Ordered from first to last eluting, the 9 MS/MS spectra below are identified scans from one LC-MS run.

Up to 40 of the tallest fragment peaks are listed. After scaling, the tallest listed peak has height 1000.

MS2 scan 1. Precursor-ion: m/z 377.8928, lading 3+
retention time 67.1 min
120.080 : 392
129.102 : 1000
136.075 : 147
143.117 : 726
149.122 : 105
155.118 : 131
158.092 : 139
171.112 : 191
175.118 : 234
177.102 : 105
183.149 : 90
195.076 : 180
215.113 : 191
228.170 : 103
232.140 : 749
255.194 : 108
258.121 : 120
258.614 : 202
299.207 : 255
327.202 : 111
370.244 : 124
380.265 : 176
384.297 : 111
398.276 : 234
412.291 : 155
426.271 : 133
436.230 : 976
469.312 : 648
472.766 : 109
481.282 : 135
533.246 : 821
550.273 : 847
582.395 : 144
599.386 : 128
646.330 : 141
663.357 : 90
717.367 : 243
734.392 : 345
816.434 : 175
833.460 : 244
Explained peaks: immonium F (120.080), a2 (143.117), y1-17 (158.092), b2 (171.112), y1 (175.118), y2-17 (215.113), internal-VK (228.170), y2 (232.140), b3 (299.207), b4-18 (380.265), b4 (398.276), internal-KVAI (412.291), y4 (436.230), b5 (469.312), y9-17^2+ (472.766), y9^2+ (481.282), y5-17 (533.246), y5 (550.273), b6 (582.395), y6-17 (646.330), y6 (663.357), y7-17 (717.367), y7 (734.392), y8-17 (816.434), y8 (833.460)
Likeliest peptide: AVKVAINGFGR [secure, 99%]

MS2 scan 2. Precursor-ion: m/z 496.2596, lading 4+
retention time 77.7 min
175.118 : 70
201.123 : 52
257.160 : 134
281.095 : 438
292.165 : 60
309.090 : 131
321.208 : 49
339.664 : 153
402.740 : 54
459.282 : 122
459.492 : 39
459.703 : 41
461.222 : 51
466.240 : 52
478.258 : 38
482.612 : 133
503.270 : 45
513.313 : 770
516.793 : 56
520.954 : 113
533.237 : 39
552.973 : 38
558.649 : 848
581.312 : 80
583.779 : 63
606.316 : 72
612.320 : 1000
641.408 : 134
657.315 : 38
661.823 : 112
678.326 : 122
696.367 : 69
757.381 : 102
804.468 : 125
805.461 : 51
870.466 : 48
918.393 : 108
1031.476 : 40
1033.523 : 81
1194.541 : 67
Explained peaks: y1 (175.118), y4^2+ (257.160), a2 (281.095), internal-YK (292.165), b2 (309.090), y5^2+ (321.208), y6^2+ (402.740), y7^2+ (459.282), y14^4+ (459.492), y11^3+ (482.612), y4 (513.313), y8^2+ (516.793), y12^3+ (520.954), b8^2+ (533.237), y13^3+ (558.649), y9^2+ (581.312), y14^3+ (612.320), y5 (641.408), y6 (804.468)
Likeliest peptide: FC[+58.0055]LDRKEDIYKPQLR [probable, 90%]

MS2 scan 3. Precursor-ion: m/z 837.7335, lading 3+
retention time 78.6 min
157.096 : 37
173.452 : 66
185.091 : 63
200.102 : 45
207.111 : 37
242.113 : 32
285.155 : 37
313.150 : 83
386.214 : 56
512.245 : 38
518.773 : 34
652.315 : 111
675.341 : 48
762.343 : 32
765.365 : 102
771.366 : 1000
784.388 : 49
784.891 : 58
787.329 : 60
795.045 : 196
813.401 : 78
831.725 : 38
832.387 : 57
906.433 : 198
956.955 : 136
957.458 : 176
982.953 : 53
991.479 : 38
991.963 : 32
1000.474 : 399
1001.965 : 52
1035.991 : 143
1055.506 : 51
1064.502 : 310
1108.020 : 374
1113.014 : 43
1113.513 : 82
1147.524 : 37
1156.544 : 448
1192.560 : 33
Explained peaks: internal-PS-28 (157.096), internal-PS (185.091), b3 (200.102), internal-PSG (242.113), internal-APSG (313.150), y3 (386.214), b7 (512.245), y5 (652.315), y11^2+ (675.341), y21^3+ (771.366), y22^3+ (795.045), y13^2+ (813.401), precursor-18^3+ (831.725), y15^2+ (906.433), y16^2+ (956.955), y16^2+ 13C (957.458), y17-17^2+ (991.963), y17^2+ (1000.474), y18^2+ (1035.991), y19-18^2+ (1055.506), y19^2+ (1064.502), y20^2+ (1108.020), y21^2+ (1156.544)
Likeliest peptide: GAAPSGASTGEFEALELRDHENPR [secure, 99%]

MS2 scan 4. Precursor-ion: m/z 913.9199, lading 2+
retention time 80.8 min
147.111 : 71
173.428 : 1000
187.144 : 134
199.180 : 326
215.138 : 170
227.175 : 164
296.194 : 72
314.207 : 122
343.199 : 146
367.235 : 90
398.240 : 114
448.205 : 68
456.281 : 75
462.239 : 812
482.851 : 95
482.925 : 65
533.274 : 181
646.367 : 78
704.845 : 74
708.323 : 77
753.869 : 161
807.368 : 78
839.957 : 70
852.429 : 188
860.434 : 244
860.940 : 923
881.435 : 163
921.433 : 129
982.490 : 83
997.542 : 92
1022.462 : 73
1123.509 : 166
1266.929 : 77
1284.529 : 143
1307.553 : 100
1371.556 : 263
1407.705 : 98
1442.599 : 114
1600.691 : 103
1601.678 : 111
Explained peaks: y1 (147.111), a2 (199.180), b2 (227.175), b3-18 (296.194), b3 (314.207), internal-ISAA (343.199), b4-18 (367.235), y4-64 (398.240), b5 (456.281), y4 (462.239), y5 (533.274), y6 (646.367), y7 (807.368), y9 (1022.462), y10 (1123.509), y11 (1284.529), y12-64 (1307.553), y12 (1371.556), y13 (1442.599), y15 (1600.691)
Likeliest peptide: IISAASC[+58.0055]TTNC[+58.0055]LAPM[+15.9949]AK [probable, 90%]

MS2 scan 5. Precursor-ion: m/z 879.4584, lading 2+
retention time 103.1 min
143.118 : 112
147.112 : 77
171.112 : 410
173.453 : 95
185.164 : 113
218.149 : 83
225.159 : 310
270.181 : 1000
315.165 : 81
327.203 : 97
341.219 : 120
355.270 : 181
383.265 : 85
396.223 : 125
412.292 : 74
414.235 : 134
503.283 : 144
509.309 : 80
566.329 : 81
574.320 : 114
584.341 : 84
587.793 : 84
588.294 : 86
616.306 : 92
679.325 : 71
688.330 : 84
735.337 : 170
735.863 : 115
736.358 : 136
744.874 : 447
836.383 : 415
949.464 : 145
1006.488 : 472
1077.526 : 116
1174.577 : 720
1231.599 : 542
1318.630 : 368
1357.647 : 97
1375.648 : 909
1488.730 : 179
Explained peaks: a2 (143.118), y1 (147.112), b2 (171.112), y2 (218.149), b3 (270.181), internal-IGSG (315.165), internal-AVIG (341.219), a4 (355.270), b4 (383.265), y5 (503.283), b6-18 (509.309), b7-18 (566.329), y6 (574.320), b7 (584.341), y12^2+ (587.793), y12^2+ 13C (588.294), y13^2+ (616.306), y15-18^2+ (679.325), y15^2+ (688.330), y7 (735.337), y16-18^2+ (735.863), y16-17^2+ (736.358), y16^2+ (744.874), y8 (836.383), y9 (949.464), y10 (1006.488), y11 (1077.526), y12 (1174.577), y13 (1231.599), y14 (1318.630), y15-18 (1357.647), y15 (1375.648), y16 (1488.730)
Likeliest peptide: VAVIGSGPAGLTC[+58.0055]AGDLAK [probable, 90%]

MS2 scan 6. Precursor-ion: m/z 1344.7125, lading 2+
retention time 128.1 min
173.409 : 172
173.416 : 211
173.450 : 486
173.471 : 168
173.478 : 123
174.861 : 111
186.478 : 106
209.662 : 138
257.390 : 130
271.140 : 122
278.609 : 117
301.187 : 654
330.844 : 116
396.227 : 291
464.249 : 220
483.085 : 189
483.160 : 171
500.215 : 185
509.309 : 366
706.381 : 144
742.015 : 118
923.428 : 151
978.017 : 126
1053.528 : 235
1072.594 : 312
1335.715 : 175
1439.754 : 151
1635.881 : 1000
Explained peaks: b3 (271.140), y3 (301.187), internal-PLAN (396.227), y4 (464.249), internal-PLANI (509.309), y6 (706.381), b9-17 (923.428), b10 (1053.528), y20^2+ (1072.594), precursor-18^2+ (1335.715), y13 (1439.754), y15 (1635.881)
Likeliest peptide: VGNC[+58.0055]LPLANIPVGAQIHNIELYPGK [probable, 90%]

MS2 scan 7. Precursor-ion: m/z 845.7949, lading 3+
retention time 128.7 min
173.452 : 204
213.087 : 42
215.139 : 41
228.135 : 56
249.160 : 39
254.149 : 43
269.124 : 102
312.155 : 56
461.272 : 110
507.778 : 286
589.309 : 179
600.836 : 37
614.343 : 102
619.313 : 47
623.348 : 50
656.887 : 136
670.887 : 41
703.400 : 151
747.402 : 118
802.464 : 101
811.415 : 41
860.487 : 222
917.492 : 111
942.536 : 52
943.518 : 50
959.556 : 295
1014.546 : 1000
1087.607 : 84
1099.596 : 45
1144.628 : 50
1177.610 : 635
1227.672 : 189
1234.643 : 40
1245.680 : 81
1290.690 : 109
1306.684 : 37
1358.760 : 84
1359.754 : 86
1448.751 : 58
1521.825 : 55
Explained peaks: internal-PD (213.087), internal-TI (215.139), internal-VQ (228.135), internal-PDV (312.155), y5 (461.272), y10^2+ (507.778), y11^2+ (589.309), b12-18^2+ (614.343), b12^2+ (623.348), b13-18^2+ (670.887), y7 (703.400), b7 (747.402), y8 (802.464), b8 (860.487), y9 (917.492), b9-17 (942.536), b9 (959.556), y10 (1014.546), b10 (1087.607), b11 (1144.628), y11 (1177.610), b12-18 (1227.672), b12 (1245.680), y12 (1290.690), b13 (1358.760), b13 13C (1359.754), y14 (1448.751), b14 (1521.825)
Likeliest peptide: KIGAVDYLVQGTIYPDVIESGLGK [secure, 99%]

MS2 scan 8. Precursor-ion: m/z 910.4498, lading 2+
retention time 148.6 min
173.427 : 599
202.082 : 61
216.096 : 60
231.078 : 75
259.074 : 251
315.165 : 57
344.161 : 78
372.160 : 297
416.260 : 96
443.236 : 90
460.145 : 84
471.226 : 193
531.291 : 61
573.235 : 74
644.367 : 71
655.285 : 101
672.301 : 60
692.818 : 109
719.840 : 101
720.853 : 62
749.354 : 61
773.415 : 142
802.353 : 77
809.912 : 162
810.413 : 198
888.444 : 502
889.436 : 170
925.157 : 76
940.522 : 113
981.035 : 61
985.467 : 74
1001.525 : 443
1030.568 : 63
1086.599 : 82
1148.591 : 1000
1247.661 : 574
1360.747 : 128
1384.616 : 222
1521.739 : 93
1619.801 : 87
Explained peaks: b2 (202.082), internal-PC[+58.0055]-28 (231.078), internal-PC[+58.0055] (259.074), internal-PC[+58.0055]I (372.160), y4 (416.260), b4 (460.145), internal-PC[+58.0055]IV (471.226), y5 (531.291), b5 (573.235), y6 (644.367), b6-17 (655.285), b6 (672.301), y7 (773.415), b7-17 (802.353), y14^2+ (809.912), y14^2+ 13C (810.413), y8 (888.444), y9 (1001.525), y10 (1148.591), y11 (1247.661), y12 (1360.747), y13 (1521.739)
Likeliest peptide: NSPC[+58.0055]IVFIDEIDAVAR [probable, 90%]

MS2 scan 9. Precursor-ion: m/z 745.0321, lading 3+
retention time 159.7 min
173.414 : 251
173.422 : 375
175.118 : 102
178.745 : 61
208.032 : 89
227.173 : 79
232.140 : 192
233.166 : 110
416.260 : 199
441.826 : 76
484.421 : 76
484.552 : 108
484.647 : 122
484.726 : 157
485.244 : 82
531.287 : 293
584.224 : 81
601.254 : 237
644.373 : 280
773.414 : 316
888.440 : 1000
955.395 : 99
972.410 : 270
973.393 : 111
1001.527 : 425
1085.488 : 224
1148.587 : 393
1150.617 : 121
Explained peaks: y1 (175.118), internal-II (227.173), y2 (232.140), y4 (416.260), internal-PC[+58.0055]II (485.244), y5 (531.287), b6-17 (584.224), b6 (601.254), y6 (644.373), y7 (773.414), y8 (888.440), b9 (972.410), y9 (1001.527), b10 (1085.488), y10 (1148.587)
Likeliest peptide: NATENAPC[+58.0055]IIFIDEIDAIGR [probable, 90%]

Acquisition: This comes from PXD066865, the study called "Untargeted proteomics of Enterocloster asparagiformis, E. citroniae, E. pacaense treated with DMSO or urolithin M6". Anaerobic cultures treated 4 h with 50 µM urolithin M6 or DMSO; cells pelleted, PBS-washed, sonicated in Tris/NaCl lysis buffer with protease inhibitors; soluble proteins analysed by untargeted LC-MS/MS on an Orbitrap Fusion. Sample conditions: material: cell lysate; treatment: vehicle (DMSO); time: 4 h. Protein cleavage by trypsin. Source instrument: Orbitrap Fusion.